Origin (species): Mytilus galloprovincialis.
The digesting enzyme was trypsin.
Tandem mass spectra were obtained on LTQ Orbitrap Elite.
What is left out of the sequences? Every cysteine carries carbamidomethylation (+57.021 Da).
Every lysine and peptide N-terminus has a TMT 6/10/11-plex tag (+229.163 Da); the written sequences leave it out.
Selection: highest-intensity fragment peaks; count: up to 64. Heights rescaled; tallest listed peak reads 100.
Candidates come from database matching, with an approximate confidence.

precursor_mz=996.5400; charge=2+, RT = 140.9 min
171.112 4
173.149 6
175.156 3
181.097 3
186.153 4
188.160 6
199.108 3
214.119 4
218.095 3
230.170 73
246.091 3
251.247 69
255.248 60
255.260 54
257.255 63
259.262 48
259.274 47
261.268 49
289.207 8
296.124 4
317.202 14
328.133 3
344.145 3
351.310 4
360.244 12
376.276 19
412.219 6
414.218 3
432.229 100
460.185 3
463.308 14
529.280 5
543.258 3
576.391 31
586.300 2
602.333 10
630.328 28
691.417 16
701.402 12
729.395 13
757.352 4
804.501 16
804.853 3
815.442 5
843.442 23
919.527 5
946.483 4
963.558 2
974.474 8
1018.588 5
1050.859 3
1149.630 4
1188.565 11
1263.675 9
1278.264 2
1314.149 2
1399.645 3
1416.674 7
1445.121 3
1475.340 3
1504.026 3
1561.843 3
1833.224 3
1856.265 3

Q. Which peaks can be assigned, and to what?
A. 376.276 is y1 +K | 463.308 is y2 +S | 576.391 is y3 +L | 691.417 is y4 +D | 804.501 is y5 +I | 919.527 is y6 +D | 1018.588 is y7 +V | 1149.630 is y8 +M | 1263.675 is y9 +N | 317.202 is b1 +S | 432.229 is b2 +D | 529.280 is b3 +P | 630.328 is b4 +T | 729.395 is b5 +V | 843.442 is b6 +N | 974.474 is b7 +M | 1188.565 is b9 +VD | 1416.674 is b11 +ID | 414.218 is b2-H2O | 1399.645 is b11-NH3 | 289.207 is a1 | 602.333 is a4 | 701.402 is a5 | 815.442 is a6 | 946.483 is a7 | 344.145 is int DID | 412.219 is int PTVN | 460.185 is int NMVD | 543.258 is int PTVNM | 230.170 is whole tag

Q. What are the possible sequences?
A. SDPTVNMVDIDLSK, 0.99

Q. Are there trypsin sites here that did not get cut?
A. Count: 0.

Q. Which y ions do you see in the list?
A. y1, y2, y3, y4, y5, y6, y7, y8 and y9.

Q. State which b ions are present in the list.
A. b1, b2, b3, b4, b5, b6, b7, b9 and b11.

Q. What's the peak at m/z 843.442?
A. The peak at m/z 843.442 is b6: the first 6 residues (SDPTVN), charge 1+.